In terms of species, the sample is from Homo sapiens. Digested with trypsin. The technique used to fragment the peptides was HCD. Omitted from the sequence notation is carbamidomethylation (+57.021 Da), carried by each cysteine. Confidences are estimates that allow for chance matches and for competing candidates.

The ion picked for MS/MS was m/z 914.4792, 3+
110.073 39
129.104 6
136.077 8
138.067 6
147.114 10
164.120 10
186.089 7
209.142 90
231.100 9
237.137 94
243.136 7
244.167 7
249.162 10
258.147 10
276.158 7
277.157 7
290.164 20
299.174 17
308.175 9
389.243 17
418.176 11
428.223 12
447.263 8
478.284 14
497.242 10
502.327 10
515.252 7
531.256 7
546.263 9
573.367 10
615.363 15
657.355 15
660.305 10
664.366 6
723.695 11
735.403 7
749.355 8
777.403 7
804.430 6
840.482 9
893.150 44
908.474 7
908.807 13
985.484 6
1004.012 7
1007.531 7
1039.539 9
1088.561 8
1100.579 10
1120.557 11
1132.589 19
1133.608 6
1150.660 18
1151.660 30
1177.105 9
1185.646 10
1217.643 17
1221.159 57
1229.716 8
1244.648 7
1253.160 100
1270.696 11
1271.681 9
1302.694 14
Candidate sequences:
- HVAGLWAGLRETNTTSQM(+15.99)QAALLEK (0.99)
Mass error: +7.0 ppm
Explained intensity: 71%
Bonds covered: 13 of 24
Protein: EMILIN-1 (EMILIN1, Q9Y6C2)
Taxon: Homo sapiens
Matched peaks: y23++ at 1253.160 | b2 at 237.137 | a2 at 209.142 | y23-CH4SO++ at 1221.159 | precursor-CH4SO+++ at 893.150 | Imm-H at 110.073 | b3-H2O at 290.164 | y20++ at 1132.589 | y3 at 389.243 | y22++ at 1217.643 | y24++ at 1302.694 | b5 at 478.284 | precursor-NH3+++ at 908.807 | y24-CH4SO++ at 1270.696 | int. M(+15.99)QAA at 418.176 | b21++ at 1120.557 | y1 at 147.114 | y2-H2O at 258.147 | y4 at 502.327 | y20-CH4SO++ at 1100.579 | y5 at 573.367 | b22++ at 1177.105 | b3 at 308.175 | y19++ at 1039.539 | int. ET at 231.100 | y2 at 276.158 | int. LE at 243.136 | y18++ at 1004.012 | precursor-H2O+++ at 908.474 | b7 at 735.403 | y23-NH3++ at 1244.648 | b15++ at 804.430 | b6 at 664.366 | y1-H2O at 129.104 | b18++ at 985.484